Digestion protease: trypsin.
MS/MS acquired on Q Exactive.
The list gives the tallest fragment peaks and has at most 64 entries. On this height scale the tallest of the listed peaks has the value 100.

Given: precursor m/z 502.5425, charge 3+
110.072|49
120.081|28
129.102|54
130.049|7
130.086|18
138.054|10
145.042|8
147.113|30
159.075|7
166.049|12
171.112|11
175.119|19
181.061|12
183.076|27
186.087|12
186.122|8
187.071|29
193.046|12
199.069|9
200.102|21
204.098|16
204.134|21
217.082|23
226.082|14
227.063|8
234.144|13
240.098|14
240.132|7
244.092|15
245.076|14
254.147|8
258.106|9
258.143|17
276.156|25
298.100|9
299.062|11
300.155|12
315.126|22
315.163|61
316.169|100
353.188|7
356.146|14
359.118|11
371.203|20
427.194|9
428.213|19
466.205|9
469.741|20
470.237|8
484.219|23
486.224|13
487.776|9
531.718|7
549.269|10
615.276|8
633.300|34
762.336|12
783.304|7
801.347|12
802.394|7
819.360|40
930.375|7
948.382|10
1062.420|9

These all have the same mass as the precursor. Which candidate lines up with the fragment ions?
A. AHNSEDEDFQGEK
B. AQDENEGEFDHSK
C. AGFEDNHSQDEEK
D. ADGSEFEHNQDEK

Candidate B: AQDENEGEFDHSK.

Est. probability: 0.99
Identified fragments: 110.072: immonium H, 120.081: immonium F, 129.102: y1-H2O, 130.086: y1-NH3, 147.113: y1, 183.076: b2-NH3, 200.102: b2, 234.144: y2, 298.100: b3-NH3, 315.126: b3, 353.188: y3-H2O, 359.118: int DEN, 371.203: y3, 486.224: y4, 531.718: y9^2, 633.300: y5, 762.336: y6, 801.347: y7-H2O, 819.360: y7